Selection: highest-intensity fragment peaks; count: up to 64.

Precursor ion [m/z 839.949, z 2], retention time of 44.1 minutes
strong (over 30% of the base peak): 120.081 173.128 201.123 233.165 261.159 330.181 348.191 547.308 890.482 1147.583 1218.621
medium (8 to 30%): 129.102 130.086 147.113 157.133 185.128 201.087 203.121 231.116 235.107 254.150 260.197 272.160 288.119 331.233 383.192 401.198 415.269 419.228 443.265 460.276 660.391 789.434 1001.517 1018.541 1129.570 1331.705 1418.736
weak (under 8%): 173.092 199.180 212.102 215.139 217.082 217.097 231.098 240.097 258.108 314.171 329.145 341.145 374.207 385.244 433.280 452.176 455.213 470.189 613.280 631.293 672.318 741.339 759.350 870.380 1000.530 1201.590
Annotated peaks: 147.113 is y1, 260.197 is y2, 331.233 is y3, 460.276 is y4, 547.308 is y5, 660.391 is y6, 789.434 is y7, 890.482 is y8, 1018.541 is y9, 1147.583 is y10, 1218.621 is y11, 1331.705 is y12, 1418.736 is y13, 261.159 is b2, 348.191 is b3, 129.102 is y1-H2O, 130.086 is y1-NH3, 1000.530 is y9-H2O, 1001.517 is y9-NH3, 1129.570 is y10-H2O, 330.181 is b3-H2O, 443.265 is b4-H2O, 233.165 is a2, 157.133 is internal LA-CO, 173.092 is internal AE-CO, 173.128 is internal SL-CO, 185.128 is internal LA, 201.087 is internal AE, 201.123 is internal SL, 217.082 is internal SE, 217.097 is internal FS-H2O, 231.098 is internal TE, 235.107 is internal FS, 240.097 is internal EQ-H2O, 254.150 is internal SLA-H2O, 258.108 is internal EQ, 272.160 is internal SLA, 288.119 is internal SEA, 314.171 is internal LAE, 329.145 is internal AEQ, 419.228 is internal FSLA, 120.081 is F immonium
First choice: LFSLAEQTELSEAIK - 99%
Modifications: none
Elemental formula: C75H123N17O26
Backbone bonds with an ion: 13 of 14
Protein match: Glucose-6-phosphate isomerase (pgi, B6ELK8)
Protein positions: 67-81
Taxon: Aliivibrio salmonicida
Measured neutral mass: 1677.883 Da
Order not shown by the fragments: L1-F2

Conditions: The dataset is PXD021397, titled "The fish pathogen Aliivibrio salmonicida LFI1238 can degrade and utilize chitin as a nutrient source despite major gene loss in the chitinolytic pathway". Derived from Aliivibrio salmonicida LFI1238. Sample details: strain: LFI1238; medium: minimal medium with 1% beta-chitin as sole carbon source; time: mid-exponential phase. Proteolysis was carried out with trypsin. Instrument: Q Exactive, HCD.